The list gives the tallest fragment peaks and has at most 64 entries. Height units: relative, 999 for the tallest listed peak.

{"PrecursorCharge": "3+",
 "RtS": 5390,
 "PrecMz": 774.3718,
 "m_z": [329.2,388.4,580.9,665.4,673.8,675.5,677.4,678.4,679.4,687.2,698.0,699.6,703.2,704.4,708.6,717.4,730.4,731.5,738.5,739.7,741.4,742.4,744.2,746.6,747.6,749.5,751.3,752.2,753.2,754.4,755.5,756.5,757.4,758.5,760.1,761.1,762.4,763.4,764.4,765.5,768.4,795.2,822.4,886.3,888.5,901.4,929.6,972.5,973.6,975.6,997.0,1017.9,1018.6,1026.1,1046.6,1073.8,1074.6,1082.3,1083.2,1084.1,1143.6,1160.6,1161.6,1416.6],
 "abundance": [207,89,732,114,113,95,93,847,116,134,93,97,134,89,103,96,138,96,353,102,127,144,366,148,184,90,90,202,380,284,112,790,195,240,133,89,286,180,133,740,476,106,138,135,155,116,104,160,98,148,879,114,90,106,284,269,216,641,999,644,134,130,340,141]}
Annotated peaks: y3 +PGR 329.2; y6 +SWR 758.5; y9 +GAC(+57.02) 1046.6; y11 +GG 1160.6; y11²⁺ 580.9; y13²⁺ +GE 673.8; y14²⁺ +S 717.4; y16²⁺ +PL 822.4; y20²⁺ 1017.9; b5 678.4; b7 +PL 888.5; b8 +S 975.6; b10 +GE 1161.6; b18²⁺ 997.0; y6-NH3 741.4; y7-NH3 901.4; y8-NH3 972.5; y14-H2O²⁺ 708.6; y11-NH3 or b10-H2O 1143.6; parent-H2O³⁺ 768.4; b5 M+1 679.4; y8-NH3 M+1 973.6
Proposed sequence: (+229.16)-GGGYNPLSGEGGGAC(+57.02)SWRPGR
Confidence in the match: 90%
Formula: C95[13C]4H150N31[15N]O31S | Error: -1.5 ppm | Explained intensity: 37% | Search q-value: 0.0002 | Protein: Selenoprotein S (SELENOS, Q9BQE4) | Location: 160-180 | Protein's organism: Homo sapiens | Precursor neutral mass: 2320.094 Da | Order not shown by the fragments: G2-N5, P6-L7, G9-E10, G13-C15, S16-R18, P19-R21

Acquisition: Taxon: Homo sapiens. The digestion used trypsin. Measured on Orbitrap Fusion Lumos (CID). Fragment masses are of low resolution, good to about 0.5 m/z.